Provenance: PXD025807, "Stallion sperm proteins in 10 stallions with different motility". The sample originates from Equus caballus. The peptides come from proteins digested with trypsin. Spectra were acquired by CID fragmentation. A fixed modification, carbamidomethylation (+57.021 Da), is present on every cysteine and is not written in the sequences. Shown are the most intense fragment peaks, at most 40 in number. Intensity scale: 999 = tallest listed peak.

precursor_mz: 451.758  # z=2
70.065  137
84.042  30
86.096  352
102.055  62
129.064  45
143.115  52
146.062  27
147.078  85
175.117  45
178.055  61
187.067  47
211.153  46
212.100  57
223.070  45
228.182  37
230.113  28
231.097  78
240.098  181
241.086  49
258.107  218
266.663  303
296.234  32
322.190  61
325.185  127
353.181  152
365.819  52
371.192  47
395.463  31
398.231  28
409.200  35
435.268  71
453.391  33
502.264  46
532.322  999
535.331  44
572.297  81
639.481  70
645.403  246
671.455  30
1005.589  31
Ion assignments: 175.117 is y1, 435.268 is y3, 532.322 is y4, 266.663 is y4^2, 645.403 is y5, 258.107 is b2, 371.192 is b3, 240.098 is b2-H2O, 353.181 is b3-H2O, 102.055 is a1, 230.113 is a2, 70.065 is imm P, 86.096 is imm L/I
Matches:
#1 EQLPIFR (confidence 99%)
Modified residues: none
Calculated monoisotopic mass: 901.5022 Da
Matched intensity: 68%
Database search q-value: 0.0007
Observed mass: 901.501 Da
Order not fixed by the main ion series: E1-Q2, I5-F6